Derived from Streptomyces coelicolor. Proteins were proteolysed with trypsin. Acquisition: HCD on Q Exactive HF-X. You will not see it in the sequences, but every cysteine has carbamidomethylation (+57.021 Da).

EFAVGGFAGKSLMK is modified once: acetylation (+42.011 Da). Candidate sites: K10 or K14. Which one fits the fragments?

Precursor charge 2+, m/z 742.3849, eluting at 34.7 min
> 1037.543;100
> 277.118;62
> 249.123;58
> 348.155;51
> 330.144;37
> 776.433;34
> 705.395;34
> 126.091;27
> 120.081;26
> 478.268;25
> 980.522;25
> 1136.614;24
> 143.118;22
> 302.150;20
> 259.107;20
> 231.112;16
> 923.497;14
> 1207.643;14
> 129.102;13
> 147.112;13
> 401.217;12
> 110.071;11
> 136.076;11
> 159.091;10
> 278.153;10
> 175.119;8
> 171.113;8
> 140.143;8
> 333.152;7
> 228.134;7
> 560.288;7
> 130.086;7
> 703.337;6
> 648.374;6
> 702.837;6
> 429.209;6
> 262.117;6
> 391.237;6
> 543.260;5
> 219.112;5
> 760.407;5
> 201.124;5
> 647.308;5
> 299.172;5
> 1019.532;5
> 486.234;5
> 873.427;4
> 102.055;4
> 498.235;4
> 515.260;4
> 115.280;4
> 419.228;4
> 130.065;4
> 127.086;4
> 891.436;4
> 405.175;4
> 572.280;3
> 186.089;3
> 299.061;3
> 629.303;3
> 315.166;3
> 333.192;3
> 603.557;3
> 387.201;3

The modification must be on K10, not on K14, to fit y1 at 147.112, y2 at 278.153 and y4 at 478.268. The peptide is EFAVGGFAGK[Acetyl]SLMK, with the modification on K10.

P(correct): 99%
Marked peaks: y10 at 1037.543 | b2 at 277.118 | a2 at 249.123 | b3 at 348.155 | b3-H2O at 330.144 | y7 at 776.433 | y6 at 705.395 | Imm-K(ac)-NH3 at 126.091 | Imm-F at 120.081 | y4 at 478.268 | y9 at 980.522 | y11 at 1136.614 | Imm-K(ac) at 143.118 | b2-H2O at 259.107 | y8 at 923.497 | y12 at 1207.643 | y1-H2O at 129.102 | y1 at 147.112 | y2 at 278.153 | internal AV at 171.113 | internal GK[Acetyl] at 228.134 | y1-NH3 at 130.086 | y5 at 648.374 | b4-H2O at 429.209 | internal GGF at 262.117 | y3 at 391.237 | b6-H2O at 543.260 | internal FA at 219.112 | internal SL at 201.124 | internal AGK[Acetyl] at 299.172 | y10-H2O at 1019.532 | b5-H2O at 486.234 | a1 at 102.055 | internal GK[Acetyl]S at 315.166